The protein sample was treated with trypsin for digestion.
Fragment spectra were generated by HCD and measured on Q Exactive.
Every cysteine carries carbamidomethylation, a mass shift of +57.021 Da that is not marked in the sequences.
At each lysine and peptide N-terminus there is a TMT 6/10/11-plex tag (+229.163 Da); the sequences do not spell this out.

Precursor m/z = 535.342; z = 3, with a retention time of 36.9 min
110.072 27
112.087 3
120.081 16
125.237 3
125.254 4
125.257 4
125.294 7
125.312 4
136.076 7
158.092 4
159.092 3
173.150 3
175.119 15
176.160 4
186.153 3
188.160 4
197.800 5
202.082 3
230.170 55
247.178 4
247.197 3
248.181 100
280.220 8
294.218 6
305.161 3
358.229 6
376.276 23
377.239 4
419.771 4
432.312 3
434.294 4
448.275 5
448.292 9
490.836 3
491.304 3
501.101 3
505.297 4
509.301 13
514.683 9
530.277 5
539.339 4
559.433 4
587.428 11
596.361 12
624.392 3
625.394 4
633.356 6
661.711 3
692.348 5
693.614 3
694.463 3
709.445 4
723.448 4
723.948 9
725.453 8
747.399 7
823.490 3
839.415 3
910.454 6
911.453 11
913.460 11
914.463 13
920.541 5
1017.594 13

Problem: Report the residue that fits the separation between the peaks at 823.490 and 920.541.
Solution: The gap is 97.051, which matches proline (P), residue mass 97.053.

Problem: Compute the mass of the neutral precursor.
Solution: 1603.004 Da, obtained as 3 × (m/z − 1.00728).

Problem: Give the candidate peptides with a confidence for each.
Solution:
  KPPNIGYK | 99%

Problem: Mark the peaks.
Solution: 376.276 y1, 539.339 y2, 596.361 y3, 709.445 y4, 823.490 y5, 920.541 y6, 1017.594 y7, 509.301 y7^2+, 587.428 b1, 294.218 b1^2+, 448.292 b4^2+, 559.433 a1, 136.076 Imm-Y, 230.170 cleaved tag

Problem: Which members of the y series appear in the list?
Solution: y1, y2, y3, y4, y5, y6 and y7.